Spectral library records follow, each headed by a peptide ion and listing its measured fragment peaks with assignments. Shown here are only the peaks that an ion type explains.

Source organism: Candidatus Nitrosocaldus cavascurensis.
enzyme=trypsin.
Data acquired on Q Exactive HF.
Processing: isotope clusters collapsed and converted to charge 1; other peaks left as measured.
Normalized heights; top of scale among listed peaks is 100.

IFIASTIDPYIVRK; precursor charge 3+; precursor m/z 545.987
120.081 51 Imm-F
129.102 7 y1-H2O
136.076 5 Imm-Y
157.134 7 int. IA-CO
185.129 7 int. IA
189.087 4 int. ST
233.165 47 a2
261.160 36 b2
330.166 4 int. TID
373.207 4 int. IAST
402.282 4 y3
417.198 4 int. STID
515.366 7 y4
678.430 11 y5
775.482 100 y6
861.466 4 b8
890.512 35 y7
1003.595 8 y8
1104.641 5 y9
1191.676 17 y10
1262.708 12 y11
ID confidence: confident

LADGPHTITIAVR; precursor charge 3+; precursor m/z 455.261
110.071 10 Imm-H
157.134 52 a2
175.119 19 y1
185.129 24 b2
235.119 10 int. PH
239.114 3 int. HT
292.140 5 int. GPH
345.224 15 y3
407.167 4 int. DGPH
458.308 11 y4
495.298 8 y9-H2O^2+
559.356 42 y5
672.441 36 y6
674.325 3 b7-H2O
755.477 4 y7-H2O
773.488 60 y7
892.536 28 y8-H2O
906.464 3 b9
910.548 39 y8
1007.599 11 y9
1046.610 23 y10-H2O
1064.621 59 y10
1161.635 30 y11-H2O
1179.648 53 y11
1232.674 35 y12-H2O
1250.685 100 y12
ID confidence: confident

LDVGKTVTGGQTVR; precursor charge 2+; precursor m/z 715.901
175.119 15 y1
186.123 29 int. GK
201.124 4 a2
229.118 17 b2
274.188 4 y2
285.192 8 int. VGK
328.187 3 b3
357.210 3 b7^2+
385.209 4 b4
386.241 6 int. VGKT
513.303 5 b5
560.315 5 y5
592.842 3 y12-H2O^2+
596.339 3 b6-H2O
614.351 12 b6
617.336 23 y6
706.902 8 precursor-H2O^2+
713.420 4 b7
718.383 48 y7
817.452 39 y8
900.486 9 y9-H2O
918.499 90 y9
1046.597 21 y10
1103.617 39 y11
1202.684 43 y12
1317.709 10 y13
1430.801 100 precursor
ID confidence: confident